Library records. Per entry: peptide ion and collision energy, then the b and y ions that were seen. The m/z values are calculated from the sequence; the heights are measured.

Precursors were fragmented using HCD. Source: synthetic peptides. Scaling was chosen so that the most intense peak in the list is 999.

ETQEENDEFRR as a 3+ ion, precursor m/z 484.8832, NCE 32
175.119 163 y1
231.098 54 b2
239.648 109 y3++
304.169 380 y4++
361.683 87 y5++
418.704 413 y6++
478.288 43 y3
483.225 673 y7++
547.747 999 y8++
607.331 54 y4
611.776 467 y9++
662.300 130 y10++

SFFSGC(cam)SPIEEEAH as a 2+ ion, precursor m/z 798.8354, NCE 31
156.077 300 y1
227.114 130 y2
235.108 999 b2
356.156 130 y3
382.176 210 b3
412.693 50 y7++
456.209 20 y8++
485.199 220 y4
526.230 30 b5
536.224 20 y9++
608.251 20 y11++
614.242 280 y5
681.785 30 y12++
727.326 60 y6
824.378 769 y7
911.411 480 y8
1071.441 160 y9
1128.463 420 y10
1215.495 500 y11
1362.563 130 y12

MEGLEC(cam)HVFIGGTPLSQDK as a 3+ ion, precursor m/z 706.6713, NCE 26
147.113 40 y1
261.090 330 b2
262.140 30 y2
318.112 90 b3
344.187 210 y6++
390.198 20 y3
429.168 40 b7++
477.230 120 y4
478.702 110 b8++
552.236 210 b9++
631.343 270 y12++
687.367 420 y6
699.872 40 y13++
779.888 100 y14++
788.415 50 y7
844.409 150 y15++
845.436 190 y8
902.458 589 y9
929.462 999 y17++
993.983 380 y18++
1015.542 170 y10
1103.465 150 b9
1162.610 140 y11

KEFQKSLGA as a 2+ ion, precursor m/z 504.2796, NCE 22
147.076 190 y2
258.145 130 b2
260.160 110 y3
347.193 100 y4
374.703 40 b6++
405.213 130 b3
431.245 659 b7++
459.756 160 b8++
475.287 200 y5
533.272 170 b4
603.346 140 y6
661.367 270 b5
748.399 90 b6
750.414 829 y7
861.483 190 b7
879.457 999 y8

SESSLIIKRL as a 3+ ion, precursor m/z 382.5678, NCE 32
132.102 40 y1
217.082 160 b2
265.195 40 y4++
288.203 80 y2
304.114 20 b3
321.737 120 y5++
378.279 110 y6++
416.298 509 y3
421.795 80 y7++
465.311 130 y8++
529.382 999 y4
642.466 719 y5
755.550 200 y6
842.582 70 y7

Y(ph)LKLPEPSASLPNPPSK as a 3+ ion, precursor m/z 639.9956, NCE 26
147.113 20 y1
320.177 80 y6++
348.180 20 b5++
357.121 20 b2
376.719 30 y7++
412.701 20 b6++
420.235 10 y8++
428.250 230 y4
461.228 20 b7++
485.216 60 b3
504.744 40 b8++
540.262 30 b9++
542.293 20 y5
547.796 270 y11++
583.778 70 b10++
598.300 110 b4
639.346 999 y6
695.353 10 b5
752.430 60 y7
781.433 20 y15++
824.395 430 b6
839.462 180 y8
910.499 80 y9
997.531 60 y10
1008.480 30 b8
1079.517 20 b9
1094.584 60 y11
1166.549 40 b10

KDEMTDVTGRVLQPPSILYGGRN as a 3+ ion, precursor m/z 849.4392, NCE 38
133.061 387 y1
244.129 367 b2
373.172 122 b3
403.205 204 y4
504.212 122 b4
537.291 326 y10++
566.268 265 y5
567.266 285 b10++
679.352 347 y6
737.372 102 b13++
864.481 224 y16++
879.468 163 y8
914.015 673 y17++
971.529 326 y18++
976.521 510 y9
1022.053 428 y19++
1073.574 999 y10
1087.573 204 y20++
1152.094 306 y21++
1209.608 224 y22++

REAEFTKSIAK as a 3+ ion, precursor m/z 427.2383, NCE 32
147.113 380 y1
218.150 280 y2
286.151 130 b2
331.234 80 y3
357.188 290 b3
367.677 50 b6++
397.742 70 y7++
418.266 420 y4
475.241 210 b8++
486.231 999 b4
531.783 80 b9++
546.361 270 y5
633.299 410 b5
647.409 220 y6
734.347 310 b6
794.477 80 y7
862.442 90 b7

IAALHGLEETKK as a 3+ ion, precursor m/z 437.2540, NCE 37
147.113 579 y1
185.128 340 b2
253.658 10 b5++
256.166 90 b3
275.208 310 y2
376.255 310 y3
471.256 999 y8++
505.298 120 y4
506.309 40 b5
527.798 100 y9++
563.330 230 b6
598.835 160 y11++
634.341 140 y5
747.425 100 y6
804.446 689 y7
805.457 280 b8
941.505 240 y8
1054.589 20 y9

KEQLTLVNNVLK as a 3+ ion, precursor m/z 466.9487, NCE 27
147.113 100 y1
258.145 40 b2
260.197 100 y2
294.179 10 y5++
300.671 150 b5++
343.713 80 y6++
359.265 50 y3
386.203 140 b3
400.255 40 y7++
473.308 130 y4
499.287 280 b4
520.790 30 b9++
570.325 110 b10++
587.351 999 y5
600.335 380 b5
686.420 839 y6
713.419 509 b6
799.504 340 y7
812.488 40 b7
900.551 40 y8
926.531 10 b8
1040.573 20 b9

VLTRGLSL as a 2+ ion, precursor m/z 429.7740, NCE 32
132.102 210 y1
213.160 80 b2
219.134 150 y2
332.218 70 y3
470.309 50 b4
527.330 40 b5
545.341 40 y5
640.414 130 b6
646.388 999 y6
727.446 140 b7
759.472 480 y7

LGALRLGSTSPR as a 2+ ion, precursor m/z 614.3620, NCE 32
171.113 345 b2
175.119 488 y1
242.150 547 b3
272.172 380 y2
355.234 83 b4
359.204 131 y3
437.249 48 y8++
460.251 119 y4
493.791 59 y9++
511.335 285 b5
547.283 166 y5
557.820 119 y11++
604.305 809 y6
624.419 48 b6
681.441 48 b7
717.389 999 y7
768.473 59 b8
869.520 143 b9
956.552 761 b10
1053.605 36 b11